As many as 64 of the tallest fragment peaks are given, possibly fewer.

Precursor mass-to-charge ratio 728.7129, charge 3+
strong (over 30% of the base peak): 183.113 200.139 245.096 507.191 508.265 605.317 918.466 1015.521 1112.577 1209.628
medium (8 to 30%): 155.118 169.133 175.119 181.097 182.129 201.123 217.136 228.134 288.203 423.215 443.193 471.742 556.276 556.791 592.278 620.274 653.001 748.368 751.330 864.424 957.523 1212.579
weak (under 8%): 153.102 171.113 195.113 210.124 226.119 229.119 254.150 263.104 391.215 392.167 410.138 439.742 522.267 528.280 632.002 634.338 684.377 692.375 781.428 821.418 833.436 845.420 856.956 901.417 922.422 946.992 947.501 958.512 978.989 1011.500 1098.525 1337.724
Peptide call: QVPM[Oxidation]FDIKPPPPEQFELR
Posterior probability: 99%
Alternative assignments: none
Modifications: oxidation on M4 | Precursor mass error: +3.8 ppm | Matched intensity: 65% | Backbone bonds with an ion: 11 of 17 | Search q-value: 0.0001 | Order not shown by the fragments: Q1-V2, P3-M4, F5-I7, Q14-E16
Marked peaks: 175.119 y1+ | 288.203 y2+ | 692.375 y5+ | 821.418 y6+ | 918.466 y7+ | 1015.521 y8+ | 508.265 y8++ | 1112.577 y9+ | 556.791 y9++ | 1209.628 y10+ | 605.317 y10++ | 1337.724 y11+ | 856.956 y14++ | 653.001 y16+++ | 228.134 b2+ | 210.124 b2-H2O+ | 200.139 a2+ | 195.113 int PP | 201.123 int DI-CO | 229.119 int DI | 245.096 int PM[Oxidation] | 263.104 int FD | 392.167 int PM[Oxidation]F | 410.138 int M[Oxidation]FD | 507.191 int PM[Oxidation]FD | 620.274 int PM[Oxidation]FDI | 748.368 int PM[Oxidation]FDIK

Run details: Taxonomy: Phaeocystis antarctica. Protease for the digest: trypsin. Instrument = Q Exactive.